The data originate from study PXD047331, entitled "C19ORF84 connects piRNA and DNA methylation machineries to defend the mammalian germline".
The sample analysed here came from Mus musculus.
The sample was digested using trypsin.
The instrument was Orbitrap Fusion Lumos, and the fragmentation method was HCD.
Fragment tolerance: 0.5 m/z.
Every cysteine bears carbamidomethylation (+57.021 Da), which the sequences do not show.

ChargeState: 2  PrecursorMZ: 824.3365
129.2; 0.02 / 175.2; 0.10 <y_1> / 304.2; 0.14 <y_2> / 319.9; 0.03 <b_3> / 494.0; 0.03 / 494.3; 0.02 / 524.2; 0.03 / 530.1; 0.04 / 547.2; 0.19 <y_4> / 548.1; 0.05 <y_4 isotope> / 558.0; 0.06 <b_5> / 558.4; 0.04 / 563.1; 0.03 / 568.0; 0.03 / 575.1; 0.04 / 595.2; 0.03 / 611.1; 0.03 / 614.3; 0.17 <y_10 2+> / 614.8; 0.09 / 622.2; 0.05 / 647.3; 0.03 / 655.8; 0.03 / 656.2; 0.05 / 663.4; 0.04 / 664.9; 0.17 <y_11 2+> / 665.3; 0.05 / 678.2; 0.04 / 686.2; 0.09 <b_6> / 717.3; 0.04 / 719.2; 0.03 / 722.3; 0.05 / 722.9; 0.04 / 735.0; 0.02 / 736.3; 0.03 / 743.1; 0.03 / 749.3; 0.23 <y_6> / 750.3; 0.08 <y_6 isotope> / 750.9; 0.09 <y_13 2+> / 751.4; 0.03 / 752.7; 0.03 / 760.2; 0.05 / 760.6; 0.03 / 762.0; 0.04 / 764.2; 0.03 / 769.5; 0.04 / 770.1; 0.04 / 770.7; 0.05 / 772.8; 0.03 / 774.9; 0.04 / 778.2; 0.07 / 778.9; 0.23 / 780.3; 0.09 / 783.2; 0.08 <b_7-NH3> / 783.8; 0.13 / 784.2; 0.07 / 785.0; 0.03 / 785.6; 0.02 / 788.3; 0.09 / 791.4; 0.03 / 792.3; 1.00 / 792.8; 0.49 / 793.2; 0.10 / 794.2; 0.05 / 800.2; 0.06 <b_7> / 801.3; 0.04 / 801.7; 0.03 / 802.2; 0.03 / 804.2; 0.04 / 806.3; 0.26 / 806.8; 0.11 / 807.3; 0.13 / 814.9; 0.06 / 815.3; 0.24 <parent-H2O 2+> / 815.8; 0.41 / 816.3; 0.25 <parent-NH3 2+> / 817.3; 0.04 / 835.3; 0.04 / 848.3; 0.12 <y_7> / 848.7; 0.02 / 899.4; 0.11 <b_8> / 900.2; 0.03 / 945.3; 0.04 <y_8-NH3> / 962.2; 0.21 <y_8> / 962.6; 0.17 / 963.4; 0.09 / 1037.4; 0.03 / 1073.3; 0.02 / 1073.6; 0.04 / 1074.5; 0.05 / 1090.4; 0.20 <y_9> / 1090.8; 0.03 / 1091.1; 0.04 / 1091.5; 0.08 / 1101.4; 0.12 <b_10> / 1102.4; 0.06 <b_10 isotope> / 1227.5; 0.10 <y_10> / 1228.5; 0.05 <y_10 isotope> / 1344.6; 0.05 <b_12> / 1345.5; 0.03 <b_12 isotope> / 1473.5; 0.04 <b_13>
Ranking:
  M(+15.99)GDTHQNVSDNEER | 0.99
Modified residues: oxidation on M1
Share of listed intensity explained: 36%
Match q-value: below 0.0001
Neutral mass: 1646.658 Da